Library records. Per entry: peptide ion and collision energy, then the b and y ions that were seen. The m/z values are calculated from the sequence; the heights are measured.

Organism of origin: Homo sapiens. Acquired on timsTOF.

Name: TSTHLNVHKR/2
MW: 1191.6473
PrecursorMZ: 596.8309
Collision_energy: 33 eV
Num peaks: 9
303.214 571 y2
427.194 999 b4
540.278 550 b5
653.384 727 y5
766.468 292 y6
890.448 605 b8
903.527 394 y7
1018.543 285 b9
1091.607 571 y9

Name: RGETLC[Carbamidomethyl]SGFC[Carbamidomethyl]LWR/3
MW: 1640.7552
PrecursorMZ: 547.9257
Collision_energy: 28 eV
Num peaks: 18
317.660 200 y4^2
343.172 527 b3
359.171 292 b6^2
361.198 444 y2
391.194 679 y5^2
419.705 603 y6^2
444.220 308 b4
474.282 288 y3
543.236 464 y8^2
557.304 260 b5
634.313 999 y4
717.335 168 b6
781.381 348 y5
804.367 451 b7
838.403 456 y6
861.388 220 b8
925.435 483 y7
1085.466 216 y8

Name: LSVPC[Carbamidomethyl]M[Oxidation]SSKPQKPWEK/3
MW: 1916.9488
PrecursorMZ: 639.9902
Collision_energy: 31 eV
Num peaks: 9
456.751 732 y7^2
681.348 322 y11^2
687.382 259 y5
761.363 355 y12^2
809.889 999 y13^2
859.424 330 y14^2
886.429 171 b15^2
902.940 368 y15^2
912.494 217 y7

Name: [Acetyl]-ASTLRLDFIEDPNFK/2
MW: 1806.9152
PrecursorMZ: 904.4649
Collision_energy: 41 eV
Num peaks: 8
571.320 226 b5
684.404 176 b6
799.431 149 b7
862.430 452 y7
1009.499 287 y8
1124.526 999 y9
1237.610 475 y10
1303.653 134 b11

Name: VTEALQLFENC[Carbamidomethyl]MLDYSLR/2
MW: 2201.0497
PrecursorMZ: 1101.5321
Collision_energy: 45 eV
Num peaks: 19
288.203 910 y2
375.235 999 y3
401.203 365 b4
514.287 716 b5
538.298 529 y4
642.346 336 b6
653.325 515 y5
755.430 574 b7
766.409 403 y6
897.450 388 y7
902.498 239 b8
1031.541 567 b9
1057.480 403 y8
1145.584 507 b10
1171.523 358 y9
1300.566 425 y10
1436.655 395 b12
1447.634 328 y11
1549.739 380 b13

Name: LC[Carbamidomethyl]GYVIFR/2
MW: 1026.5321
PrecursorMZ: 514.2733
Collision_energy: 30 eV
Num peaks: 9
274.122 249 b2
322.187 289 y2
331.143 406 b3
435.271 263 y3
534.340 281 y4
593.275 160 b5
697.403 213 y5
754.425 999 y6
914.455 314 y7

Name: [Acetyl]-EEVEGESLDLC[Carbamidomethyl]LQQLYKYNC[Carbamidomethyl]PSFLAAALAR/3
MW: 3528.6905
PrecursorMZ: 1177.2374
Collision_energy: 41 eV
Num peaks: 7
588.813 315 y11^2
1143.505 337 b10
1176.619 999 y11
1177.547 679 b19^2
1194.104 436 y20^2
1472.738 486 y25^2
1586.236 469 b27^2

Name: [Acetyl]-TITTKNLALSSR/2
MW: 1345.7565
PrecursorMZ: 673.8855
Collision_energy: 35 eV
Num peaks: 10
262.151 999 y2
349.183 657 y3
459.245 342 b4
462.267 485 y4
533.304 792 y5
646.388 728 y6
701.383 778 b6
885.504 400 b8
888.526 578 y8
998.588 385 b9